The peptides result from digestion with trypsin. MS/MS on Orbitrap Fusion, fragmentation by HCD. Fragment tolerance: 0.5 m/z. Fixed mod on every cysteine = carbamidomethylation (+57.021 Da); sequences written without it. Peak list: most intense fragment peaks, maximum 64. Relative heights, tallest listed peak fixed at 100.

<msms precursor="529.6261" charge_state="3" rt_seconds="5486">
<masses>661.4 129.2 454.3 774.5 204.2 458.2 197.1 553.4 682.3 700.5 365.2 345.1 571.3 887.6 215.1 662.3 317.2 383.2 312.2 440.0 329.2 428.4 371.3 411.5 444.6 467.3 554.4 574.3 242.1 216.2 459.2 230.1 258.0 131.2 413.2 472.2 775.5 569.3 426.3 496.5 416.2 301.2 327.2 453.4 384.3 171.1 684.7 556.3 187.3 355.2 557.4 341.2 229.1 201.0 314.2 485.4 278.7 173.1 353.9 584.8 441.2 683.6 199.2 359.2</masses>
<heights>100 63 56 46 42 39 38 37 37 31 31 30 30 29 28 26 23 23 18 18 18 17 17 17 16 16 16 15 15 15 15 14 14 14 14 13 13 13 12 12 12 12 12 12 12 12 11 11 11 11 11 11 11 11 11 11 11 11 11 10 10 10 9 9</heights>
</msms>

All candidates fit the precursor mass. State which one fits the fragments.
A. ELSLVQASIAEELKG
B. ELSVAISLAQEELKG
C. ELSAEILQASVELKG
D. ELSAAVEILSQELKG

Candidate D. The number of matched b and y ions is 3 for A, 6 for B, 3 for C and 10 for D.

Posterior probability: 99%
Assignments:
204.2 → y2
312.2 → b3-18
317.2 → y3
383.2 → b4-18
444.6 → y8^2
454.3 → b5-18
553.4 → b6-18
554.4 → b6-18+i
571.3 → b6 or b11^2
574.3 → y5
661.4 → y6
662.3 → y6+i
683.6 → b13-18^2
700.5 → b7
774.5 → y7
775.5 → y7+i
887.6 → y8